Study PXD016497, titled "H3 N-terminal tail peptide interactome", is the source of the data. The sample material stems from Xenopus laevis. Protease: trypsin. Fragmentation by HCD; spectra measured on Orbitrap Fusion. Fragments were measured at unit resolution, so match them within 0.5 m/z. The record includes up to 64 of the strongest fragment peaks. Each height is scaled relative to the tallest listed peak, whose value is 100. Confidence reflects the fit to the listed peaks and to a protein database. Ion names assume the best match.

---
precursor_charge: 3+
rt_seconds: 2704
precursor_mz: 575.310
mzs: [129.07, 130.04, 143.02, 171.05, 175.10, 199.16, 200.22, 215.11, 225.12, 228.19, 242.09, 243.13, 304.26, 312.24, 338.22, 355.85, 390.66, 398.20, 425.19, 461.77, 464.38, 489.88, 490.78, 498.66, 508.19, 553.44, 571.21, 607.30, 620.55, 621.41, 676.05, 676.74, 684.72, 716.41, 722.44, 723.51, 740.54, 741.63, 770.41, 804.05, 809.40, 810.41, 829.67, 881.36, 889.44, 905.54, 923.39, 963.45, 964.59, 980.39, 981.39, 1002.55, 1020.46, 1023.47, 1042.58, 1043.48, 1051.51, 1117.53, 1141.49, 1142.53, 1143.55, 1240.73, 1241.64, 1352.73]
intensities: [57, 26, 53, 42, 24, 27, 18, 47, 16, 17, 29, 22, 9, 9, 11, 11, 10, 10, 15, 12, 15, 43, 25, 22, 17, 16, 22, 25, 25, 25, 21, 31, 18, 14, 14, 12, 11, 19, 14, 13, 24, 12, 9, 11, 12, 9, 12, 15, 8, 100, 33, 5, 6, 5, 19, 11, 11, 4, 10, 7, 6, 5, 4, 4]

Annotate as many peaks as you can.
553.44 y4, 1042.58 y8, 1141.49 y9 +V, 571.21 y9 2+, 1240.73 y10 +V, 741.63 y12 2+ +LQ, 129.07 y1-H2O, 676.05 y11-H2O 2+, 225.12 b2-H2O, 338.22 b3-H2O, 1023.47 b9-NH3, 215.11 a2, 684.72 y11 2+ or y5, 1043.48 y8 isotope, 1142.53 y9 isotope, 1241.64 y10 isotope

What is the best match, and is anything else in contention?
ELLQVVDENMHLRK - 99%

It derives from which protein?
Kinesin-like protein KIF15-A (kif15-a, Q91785), residues 936 to 949; number of other genes with the same peptide: 3.